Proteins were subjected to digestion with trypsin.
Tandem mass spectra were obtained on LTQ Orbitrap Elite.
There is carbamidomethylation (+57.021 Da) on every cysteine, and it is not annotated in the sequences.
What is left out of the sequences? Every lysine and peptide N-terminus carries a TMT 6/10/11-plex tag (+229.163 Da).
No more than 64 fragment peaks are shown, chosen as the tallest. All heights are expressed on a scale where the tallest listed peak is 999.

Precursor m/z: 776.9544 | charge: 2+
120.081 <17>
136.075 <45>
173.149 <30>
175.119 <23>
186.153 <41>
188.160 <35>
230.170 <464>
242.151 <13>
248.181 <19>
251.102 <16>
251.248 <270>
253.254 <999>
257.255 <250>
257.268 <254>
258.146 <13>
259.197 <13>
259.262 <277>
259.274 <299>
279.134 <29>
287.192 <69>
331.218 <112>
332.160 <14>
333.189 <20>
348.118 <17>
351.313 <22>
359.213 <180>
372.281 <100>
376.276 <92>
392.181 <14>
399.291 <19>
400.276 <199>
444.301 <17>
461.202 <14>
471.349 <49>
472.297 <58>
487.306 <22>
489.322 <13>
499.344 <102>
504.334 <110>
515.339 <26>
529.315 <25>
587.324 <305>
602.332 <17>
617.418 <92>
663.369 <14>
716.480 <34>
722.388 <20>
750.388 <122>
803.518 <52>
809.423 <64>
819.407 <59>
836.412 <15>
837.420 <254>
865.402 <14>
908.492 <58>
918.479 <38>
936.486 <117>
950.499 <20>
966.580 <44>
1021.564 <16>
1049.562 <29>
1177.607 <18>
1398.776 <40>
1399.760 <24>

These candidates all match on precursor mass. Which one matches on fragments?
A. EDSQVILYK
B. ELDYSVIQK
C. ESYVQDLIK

Candidate B: ELDYSVIQK. b and y ions matched in the spectrum: 3 for A, 13 for B and 3 for C.

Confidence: confident
Peak identities: {"y1": 376.276, "y2": 504.334, "y3": 617.418, "y4": 716.480, "y5": 803.518, "y6": 966.580, "b1": 359.213, "b2": 472.297, "b3": 587.324, "b4": 750.388, "b5": 837.420, "b6": 936.486, "b7": 1049.562, "y2-17": 487.306, "b5-18": 819.407, "b6-18": 918.479, "a1": 331.218, "a2": 444.301, "a4": 722.388, "a5": 809.423, "a6": 908.492, "internal-LDY": 392.181, "imm(Y)": 136.075, "intact tag": 230.170}